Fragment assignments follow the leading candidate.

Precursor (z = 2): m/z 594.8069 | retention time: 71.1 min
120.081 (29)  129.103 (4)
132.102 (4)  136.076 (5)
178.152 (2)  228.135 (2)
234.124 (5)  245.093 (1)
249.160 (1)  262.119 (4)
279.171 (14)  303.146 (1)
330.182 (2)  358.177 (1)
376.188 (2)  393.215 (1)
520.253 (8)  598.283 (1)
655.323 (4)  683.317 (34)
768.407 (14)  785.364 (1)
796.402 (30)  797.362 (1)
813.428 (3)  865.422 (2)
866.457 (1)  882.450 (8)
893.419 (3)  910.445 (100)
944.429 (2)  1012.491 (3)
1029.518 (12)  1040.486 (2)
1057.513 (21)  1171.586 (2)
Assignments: y1 +L 132.10, y2 +F 279.17, y3 +N 393.22, b4 520.25, b5 +Y 683.32, b6 +I 796.40, b7 +N 910.45, b8 +F 1057.51, y3-NH3 376.19, b2-NH3 303.15, b7-NH3 893.42, b8-NH3 1040.49, a5 655.32, a6 768.41, a7 882.45, a8 1029.52, internal-IN 228.14, internal-NF-CO 234.12, internal-NF 262.12, immonium F 120.08, immonium Y 136.08
Shortlist:
1) YRAEYINFL - 99%
Modified residues: none; Molecular formula: C57H81N13O15; Theoretical neutral mass: 1187.5975 Da; Error: +1.5 ppm; Backbone bonds with an ion: 5 of 8; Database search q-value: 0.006; Source protein: Probable ATP-dependent RNA helicase DDX60-like (DDX60L, Q5H9U9); Neutral mass: 1187.599 Da

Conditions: This one is from Homo sapiens. No protease was used to prepare these peptides. MS/MS acquired on Q Exactive HF.